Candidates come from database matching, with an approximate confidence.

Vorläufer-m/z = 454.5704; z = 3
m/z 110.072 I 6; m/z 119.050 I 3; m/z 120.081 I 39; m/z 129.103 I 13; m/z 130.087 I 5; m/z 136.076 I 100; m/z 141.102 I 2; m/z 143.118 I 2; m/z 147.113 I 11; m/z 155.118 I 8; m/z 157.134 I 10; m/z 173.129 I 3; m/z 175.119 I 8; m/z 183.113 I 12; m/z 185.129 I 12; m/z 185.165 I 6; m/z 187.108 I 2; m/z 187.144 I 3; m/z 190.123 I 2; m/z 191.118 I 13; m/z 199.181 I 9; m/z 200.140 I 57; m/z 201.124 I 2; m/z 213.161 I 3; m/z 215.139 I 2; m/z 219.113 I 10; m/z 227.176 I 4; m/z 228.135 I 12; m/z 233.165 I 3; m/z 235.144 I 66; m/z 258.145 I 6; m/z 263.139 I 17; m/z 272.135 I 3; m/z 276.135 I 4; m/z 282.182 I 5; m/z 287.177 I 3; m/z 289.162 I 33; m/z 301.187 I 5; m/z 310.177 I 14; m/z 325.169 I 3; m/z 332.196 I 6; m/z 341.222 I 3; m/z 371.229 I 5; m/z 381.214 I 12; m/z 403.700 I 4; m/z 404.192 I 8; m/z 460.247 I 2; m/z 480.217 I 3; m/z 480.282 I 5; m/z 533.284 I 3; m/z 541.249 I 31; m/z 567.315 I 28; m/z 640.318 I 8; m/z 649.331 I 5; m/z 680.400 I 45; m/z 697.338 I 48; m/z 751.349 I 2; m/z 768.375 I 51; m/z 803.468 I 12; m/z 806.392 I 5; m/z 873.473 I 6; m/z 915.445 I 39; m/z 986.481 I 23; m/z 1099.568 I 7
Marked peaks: {"y1": 175.119, "y2": 289.162, "y3": 404.192, "y4": 541.249, "y5": 640.318, "y6": 697.338, "y7": 768.375, "y8": 915.445, "y9": 986.481, "y10": 1099.568, "b2": 263.139, "y2-NH3": 272.135, "y7-NH3": 751.349, "a2": 235.144, "int LA-CO": 157.134, "int LA": 185.129, "int VL-CO": 185.165, "int AF-CO": 191.118, "int VL": 213.161, "int AF": 219.113, "int AGV": 228.135, "int FAG": 276.135, "int LAF": 332.196, "immonium H": 110.072, "immonium F": 120.081, "immonium Y": 136.076}
Plausible peptides:
1. YVLAFAGVHDNR (99%)
Chemical formula: C62H92N18O17
Intensity explained: 64%
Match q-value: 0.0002
Protein match: Phospholipase A1, putative (TB927.1.4830, Q4GY96)
Precursor neutral mass: 1360.689 Da

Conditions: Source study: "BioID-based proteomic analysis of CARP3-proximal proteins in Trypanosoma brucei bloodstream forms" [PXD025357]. Origin (species): Trypanosoma brucei. The study asks which proteins lie close to the flagellar tip protein CARP3, which is needed for social motility and tsetse fly salivary gland colonization in Trypanosoma brucei. Sample conditions: material: cells; time: bloodstream form. Digestion was done with trypsin. MS instrument: Q Exactive. Where isotope peaks gave a fragment's charge, it was converted to its singly charged m/z.